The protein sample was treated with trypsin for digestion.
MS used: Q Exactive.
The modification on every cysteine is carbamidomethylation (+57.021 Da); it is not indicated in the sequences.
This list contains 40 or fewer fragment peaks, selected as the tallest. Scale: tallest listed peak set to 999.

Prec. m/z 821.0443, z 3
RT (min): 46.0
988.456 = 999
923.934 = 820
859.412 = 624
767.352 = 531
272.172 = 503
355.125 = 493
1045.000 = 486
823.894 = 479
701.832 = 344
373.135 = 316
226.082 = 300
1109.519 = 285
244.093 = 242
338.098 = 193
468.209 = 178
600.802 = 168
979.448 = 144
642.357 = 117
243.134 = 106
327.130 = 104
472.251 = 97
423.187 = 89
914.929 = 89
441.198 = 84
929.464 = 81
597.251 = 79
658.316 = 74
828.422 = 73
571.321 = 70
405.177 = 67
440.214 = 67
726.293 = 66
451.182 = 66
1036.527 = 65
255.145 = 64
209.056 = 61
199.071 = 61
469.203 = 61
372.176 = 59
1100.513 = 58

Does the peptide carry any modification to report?
No reportable modification.

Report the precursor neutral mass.
2460.111 Da, which is the difference m/z − 1.00728 multiplied by 3.

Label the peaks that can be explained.
mz,ion
272.172,y2 +PR
472.251,y4 +AE
571.321,y5 +V
642.357,y6 +A
828.422,y8 +GE
929.464,y9 +T
600.802,y11 2+ +RD
658.316,y12 2+ +D
701.832,y13 2+ +S
767.352,y14 2+ +M
823.894,y15 2+ +L
859.412,y16 2+ +A
923.934,y17 2+ +E
988.456,y18 2+ +E
1045.000,y19 2+ +L
1109.519,y20 2+ +E
244.093,b2 +EN
373.135,b3 +E
255.145,y2-NH3
914.929,y17-H2O 2+
979.448,y18-H2O 2+
1100.513,y20-H2O 2+
226.082,b2-H2O
355.125,b3-H2O
468.209,b4-H2O
597.251,b5-H2O
726.293,b6-H2O
243.134,internal-EL
372.176,internal-ELE

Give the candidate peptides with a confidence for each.
  ENELEEALMSDRDTGEAVAEPR: 99%

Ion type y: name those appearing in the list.
y2, y4, y5, y6, y8, y9, y11, y12, y13, y14, y15, y16, y17, y18, y19 and y20.

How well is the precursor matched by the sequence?
Taking 821.0431 as the calculated m/z, the error equals +1.5 ppm.

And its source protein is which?
Translation initiation factor IF-2 (infB, Q7MYY7), residues 388 to 409.

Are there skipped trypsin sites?
1, on the C-terminal side of R12.